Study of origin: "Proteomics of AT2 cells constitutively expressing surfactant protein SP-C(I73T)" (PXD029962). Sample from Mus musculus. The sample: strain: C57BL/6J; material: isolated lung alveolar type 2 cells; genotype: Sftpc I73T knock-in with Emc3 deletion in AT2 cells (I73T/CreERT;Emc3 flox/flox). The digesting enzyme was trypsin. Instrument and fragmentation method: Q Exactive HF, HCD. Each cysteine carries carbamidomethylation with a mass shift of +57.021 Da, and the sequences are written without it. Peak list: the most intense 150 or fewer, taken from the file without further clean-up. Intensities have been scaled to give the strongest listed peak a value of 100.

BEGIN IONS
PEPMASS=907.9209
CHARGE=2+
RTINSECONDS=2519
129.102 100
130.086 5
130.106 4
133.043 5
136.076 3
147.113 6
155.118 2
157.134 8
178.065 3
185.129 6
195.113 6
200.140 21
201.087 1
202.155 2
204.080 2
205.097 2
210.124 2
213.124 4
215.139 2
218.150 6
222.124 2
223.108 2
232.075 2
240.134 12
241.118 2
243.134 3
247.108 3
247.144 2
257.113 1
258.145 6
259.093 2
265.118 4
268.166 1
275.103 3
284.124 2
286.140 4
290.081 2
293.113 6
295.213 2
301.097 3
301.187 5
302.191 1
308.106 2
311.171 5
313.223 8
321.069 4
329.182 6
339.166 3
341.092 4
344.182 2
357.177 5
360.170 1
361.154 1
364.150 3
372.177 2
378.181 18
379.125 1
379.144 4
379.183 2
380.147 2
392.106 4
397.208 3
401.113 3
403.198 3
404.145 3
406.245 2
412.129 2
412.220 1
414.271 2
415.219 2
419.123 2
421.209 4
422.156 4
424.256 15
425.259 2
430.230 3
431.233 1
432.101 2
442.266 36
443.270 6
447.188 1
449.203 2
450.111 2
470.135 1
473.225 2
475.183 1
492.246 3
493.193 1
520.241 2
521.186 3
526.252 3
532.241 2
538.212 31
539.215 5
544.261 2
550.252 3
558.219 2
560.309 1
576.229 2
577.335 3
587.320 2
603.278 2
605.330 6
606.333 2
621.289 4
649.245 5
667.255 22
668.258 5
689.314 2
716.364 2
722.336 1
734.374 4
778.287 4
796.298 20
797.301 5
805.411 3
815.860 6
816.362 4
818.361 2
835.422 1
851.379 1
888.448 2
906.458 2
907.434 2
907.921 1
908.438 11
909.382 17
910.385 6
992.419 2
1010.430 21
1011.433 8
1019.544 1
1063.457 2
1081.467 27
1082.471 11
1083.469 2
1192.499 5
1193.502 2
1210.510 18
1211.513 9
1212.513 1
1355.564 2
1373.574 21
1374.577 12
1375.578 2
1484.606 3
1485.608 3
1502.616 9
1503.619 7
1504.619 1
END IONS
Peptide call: LAKEYEATLEECCAK, 99%
Modifications: only the fixed ones
Calculated monoisotopic mass: 1813.8226 Da
Precursor error: +2.5 ppm
Intensity explained: 82%
Species: Bos taurus
Order taken from the database: T8-L9
Annotation:
- y1-H2O, 129.102
- y1-NH3, 130.086
- y1-H2O 13C, 130.106
- imm. C(cam), 133.043
- imm. Y, 136.076
- y1, 147.113
- a2, 157.134
- b2, 185.129
- y2-H2O, 200.140
- EA internal, 201.087
- CA-CO internal, 204.080
- TL internal, 215.139
- y2, 218.150
- CA internal, 232.075
- KE-H2O internal, 240.134
- LE internal, 243.134
- KE internal, 258.145
- EE internal, 259.093
- EY-CO internal, 265.118
- EY-H2O internal, 275.103
- EC internal, 290.081
- EY internal, 293.113
- b3-H2O, 295.213
- AKE-H2O internal, 311.171
- b3, 313.223
- CC internal, 321.069
- AKE internal, 329.182
- TLE internal, 344.182
- y3-H2O, 360.170
- y3-NH3, 361.154
- YEA internal, 364.150
- LEE internal, 372.177
- y3, 378.181
- y3 13C, 379.183
- CCA internal, 392.106
- EEC-H2O internal, 401.113
- KEY-H2O internal, 403.198
- EYE-H2O internal, 404.145
- a4, 414.271
- EATL internal, 415.219
- EEC internal, 419.123
- KEY internal, 421.209
- EYE internal, 422.156
- b4-H2O, 424.256
- b4-H2O 13C, 425.259
- ECC-H2O internal, 432.101
- b4, 442.266
- b4 13C, 443.270
- ECC internal, 450.111
- TLEE internal, 473.225
- AKEY internal, 492.246
- EYEA internal, 493.193
- y4-NH3, 521.186
- y4, 538.212
- y4 13C, 539.215
- KEYE internal, 550.252
- a5, 577.335
- b5-H2O, 587.320
- b5, 605.330
- b5 13C, 606.333
- y5-H2O, 649.245
- y5, 667.255
- y5 13C, 668.258
- b6-H2O, 716.364
- b6, 734.374
- y6-H2O, 778.287
- y6, 796.298
- y6 13C, 797.301
- b7, 805.411
- y13++, 815.860
- y13++ 13C, 816.362
- y14++, 851.379
- b8-H2O, 888.448
- parent++, 907.921
- y8-H2O, 992.419
- y8, 1010.430
- y8 13C, 1011.433
- b9, 1019.544
- y9-H2O, 1063.457
- y9, 1081.467
- y9 13C, 1082.471
- y9 13C2, 1083.469
- y10-H2O, 1192.499
- y10-H2O 13C, 1193.502
- y10, 1210.510
- y10 13C, 1211.513
- y10 13C2, 1212.513
- y11-H2O, 1355.564
- y11, 1373.574
- y11 13C, 1374.577
- y11 13C2, 1375.578
- y12-H2O, 1484.606
- y12-H2O 13C, 1485.608
- y12, 1502.616
- y12 13C, 1503.619
- y12 13C2, 1504.619